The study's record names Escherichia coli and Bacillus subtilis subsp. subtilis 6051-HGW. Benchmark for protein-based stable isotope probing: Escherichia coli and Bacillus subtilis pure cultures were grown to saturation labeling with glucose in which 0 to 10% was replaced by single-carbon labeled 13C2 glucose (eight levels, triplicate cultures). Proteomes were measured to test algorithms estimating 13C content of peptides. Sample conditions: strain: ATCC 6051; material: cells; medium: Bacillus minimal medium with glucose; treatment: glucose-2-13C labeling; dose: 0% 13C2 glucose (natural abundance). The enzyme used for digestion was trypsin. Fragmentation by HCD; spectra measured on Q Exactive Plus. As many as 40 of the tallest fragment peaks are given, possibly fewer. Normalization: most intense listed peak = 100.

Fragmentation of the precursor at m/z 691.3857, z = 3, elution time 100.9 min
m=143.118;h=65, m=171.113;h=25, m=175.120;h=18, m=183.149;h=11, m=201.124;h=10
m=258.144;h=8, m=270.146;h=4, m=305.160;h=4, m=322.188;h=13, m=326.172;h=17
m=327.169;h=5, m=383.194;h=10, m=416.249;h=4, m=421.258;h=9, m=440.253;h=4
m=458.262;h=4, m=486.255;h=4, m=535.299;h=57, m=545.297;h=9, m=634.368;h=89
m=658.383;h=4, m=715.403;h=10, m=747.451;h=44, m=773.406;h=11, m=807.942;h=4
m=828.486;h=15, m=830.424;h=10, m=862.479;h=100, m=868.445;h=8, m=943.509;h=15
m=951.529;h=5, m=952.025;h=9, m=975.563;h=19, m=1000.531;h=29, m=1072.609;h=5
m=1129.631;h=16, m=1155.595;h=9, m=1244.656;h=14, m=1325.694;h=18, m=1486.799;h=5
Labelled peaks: y1 +R 175.120; y2 +F 322.188; y3 +V 421.258; y4 +N 535.299; y5 +V 634.368; y6 +I 747.451; y7 +D 862.479; y8 +I 975.563; y9 +P 1072.609; y10 +G 1129.631; y11 +D 1244.656; y13 +EI 1486.799; y14 2+ +K 807.942; y17 2+ +SSL 951.529; b2 +AV 171.113; b3 +S 258.144; b5 +SL 458.262; b7 +KE 715.403; b8 +I 828.486; b9 +D 943.509; b10 +G 1000.531; b13 +PID 1325.694; y2-NH3 305.160; b4-H2O 327.169; b5-H2O 440.253; a2 143.118; internal SL 201.124; internal PID 326.172; internal IDGP 383.194; internal SSLK 416.249; internal KEID 486.255; y17 2+ iso1 952.025
ID: AVSSLKEIDGPIDIVNVFR (confident)
Theoretical neutral mass: 2071.1314 Da
Error: +1.9 ppm
Share of listed intensity explained: 91%
Bond coverage: 16 of 18
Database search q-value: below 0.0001
Protein: Uncharacterized protein YneT (yneT, Q45065)
Precursor neutral mass: 2071.135 Da